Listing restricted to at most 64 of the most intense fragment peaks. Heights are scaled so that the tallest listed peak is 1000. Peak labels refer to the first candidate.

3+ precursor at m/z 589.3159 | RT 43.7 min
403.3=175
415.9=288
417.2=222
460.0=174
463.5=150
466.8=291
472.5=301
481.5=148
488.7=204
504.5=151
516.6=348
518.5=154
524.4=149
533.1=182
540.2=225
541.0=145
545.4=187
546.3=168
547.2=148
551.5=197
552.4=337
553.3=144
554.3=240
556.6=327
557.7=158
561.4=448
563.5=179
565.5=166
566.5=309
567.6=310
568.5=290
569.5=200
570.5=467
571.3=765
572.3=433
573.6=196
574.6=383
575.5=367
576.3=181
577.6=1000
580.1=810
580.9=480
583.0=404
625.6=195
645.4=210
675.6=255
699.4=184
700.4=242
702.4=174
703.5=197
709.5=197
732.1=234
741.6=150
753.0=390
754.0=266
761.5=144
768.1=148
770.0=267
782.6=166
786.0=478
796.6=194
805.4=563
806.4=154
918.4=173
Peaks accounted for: 417.2 y3 +LER; 645.4 y5 +EV; 805.4 y6 +C[Carbamidomethyl]; 918.4 y7 +I; 460.0 y7²⁺; 481.5 b9²⁺; 675.6 b12²⁺ +C[Carbamidomethyl]EV; 732.1 b13²⁺ +L; 796.6 b14²⁺ +E; 806.4 y6 M+1
Putative peptide: PHVALQTTIC[Carbamidomethyl]EVLER
Estimated confidence: secure, 99%
Chemical formula: C76H128N22O24S | Theoretical neutral mass: 1764.9193 Da | Intensity explained: 13% | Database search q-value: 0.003 | Neutral mass: 1764.926 Da | Peptide ends: one end was not made by the enzyme

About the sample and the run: Recorded for this sample: run type: standard; material: synthetic tryptic peptide pool. Run on Orbitrap Fusion ETD, fragmented with CID. Low-resolution MS/MS; allow 0.5 m/z on fragment masses. The sample consists of synthetic peptides.